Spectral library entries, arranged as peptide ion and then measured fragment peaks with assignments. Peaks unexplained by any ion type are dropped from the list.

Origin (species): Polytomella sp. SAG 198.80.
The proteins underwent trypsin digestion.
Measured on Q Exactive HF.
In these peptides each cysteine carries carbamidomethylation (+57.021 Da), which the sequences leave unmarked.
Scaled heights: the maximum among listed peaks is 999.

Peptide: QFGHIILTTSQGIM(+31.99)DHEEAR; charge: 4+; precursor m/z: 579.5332
452.20 227 [b4-H2O]
453.19 139 [b4-NH3]
504.24 108 [y4]
545.23 269 [y9²⁺]
566.28 245 [b5-NH3]
583.30 144 [b5]
600.75 416 [y10-NH3²⁺]
641.30 363 [y5]
652.78 254 [y11²⁺]
679.36 314 [b6-NH3]
696.39 103 [b6]
703.30 128 [y12²⁺]
756.32 236 [y6]
919.36 588 [y7]
1032.44 107 [y8]
1089.46 999 [y9]
1304.55 241 [y11]
ID confidence: 0.90